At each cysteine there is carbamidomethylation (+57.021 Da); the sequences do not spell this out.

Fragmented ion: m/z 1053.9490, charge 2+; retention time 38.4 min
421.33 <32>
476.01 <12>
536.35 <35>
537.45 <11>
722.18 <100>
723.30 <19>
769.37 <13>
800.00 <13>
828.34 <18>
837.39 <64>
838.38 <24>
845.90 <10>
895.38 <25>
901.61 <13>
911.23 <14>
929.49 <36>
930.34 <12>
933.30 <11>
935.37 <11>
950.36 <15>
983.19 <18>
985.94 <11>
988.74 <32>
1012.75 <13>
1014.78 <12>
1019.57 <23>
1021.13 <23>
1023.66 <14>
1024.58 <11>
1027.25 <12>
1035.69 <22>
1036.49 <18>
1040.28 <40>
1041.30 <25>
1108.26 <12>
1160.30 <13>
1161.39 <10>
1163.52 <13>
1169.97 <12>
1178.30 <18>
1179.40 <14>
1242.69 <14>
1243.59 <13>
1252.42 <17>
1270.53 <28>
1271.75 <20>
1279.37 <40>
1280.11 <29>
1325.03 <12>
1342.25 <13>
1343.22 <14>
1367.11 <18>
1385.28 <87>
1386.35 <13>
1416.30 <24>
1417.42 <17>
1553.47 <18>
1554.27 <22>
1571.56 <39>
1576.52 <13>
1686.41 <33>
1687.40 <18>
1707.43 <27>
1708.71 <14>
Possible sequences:
1. AAASVMCHTEPDDADDFVR - 0.99
Modified residues: only the fixed ones
Precursor error: +2.5 ppm
Intensity explained: 62%
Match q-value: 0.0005
Organism: Mus musculus
Observed mass: 2105.883 Da
Residues whose order the peaks leave open: A1-V5, E10-D12, A14-D15, F17-R19
Peak annotations:
421.33 <32> y3
476.01 <12> ?
536.35 <35> y4
537.45 <11> y4 isotope
722.18 <100> y6
723.30 <19> y6 isotope
769.37 <13> ?
800.00 <13> ?
828.34 <18> b8
837.39 <64> y7
838.38 <24> y7 isotope
845.90 <10> ?
895.38 <25> ?
901.61 <13> ?
911.23 <14> b9-H2O
929.49 <36> b9
930.34 <12> b9 isotope
933.30 <11> ?
935.37 <11> y8-NH3
950.36 <15> ?
983.19 <18> ?
985.94 <11> ?
988.74 <32> ?
1012.75 <13> ?
1014.78 <12> ?
1019.57 <23> ?
1021.13 <23> ?
1023.66 <14> ?
1024.58 <11> ?
1027.25 <12> ?
1035.69 <22> ?
1036.49 <18> ?
1040.28 <40> b10-H2O
1041.30 <25> b10-H2O isotope
1108.26 <12> ?
1160.30 <13> y10-H2O
1161.39 <10> y10-H2O isotope
1163.52 <13> ?
1169.97 <12> ?
1178.30 <18> y10
1179.40 <14> y10 isotope
1242.69 <14> ?
1243.59 <13> ?
1252.42 <17> b12-H2O
1270.53 <28> b12
1271.75 <20> ?
1279.37 <40> y11
1280.11 <29> ?
1325.03 <12> ?
1342.25 <13> ?
1343.22 <14> ?
1367.11 <18> ?
1385.28 <87> b13
1386.35 <13> b13 isotope
1416.30 <24> y12
1417.42 <17> y12 isotope
1553.47 <18> b15-H2O
1554.27 <22> ?
1571.56 <39> b15
1576.52 <13> y13
1686.41 <33> b16
1687.40 <18> b16 isotope
1707.43 <27> y14
1708.71 <14> ?

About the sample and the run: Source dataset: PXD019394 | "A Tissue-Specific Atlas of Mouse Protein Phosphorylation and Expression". Taxonomy: Mus musculus. The digestion used trypsin. Peptides were fragmented with CID and the spectra were recorded on LTQ Orbitrap. Fragment masses are of low resolution, good to about 0.5 m/z.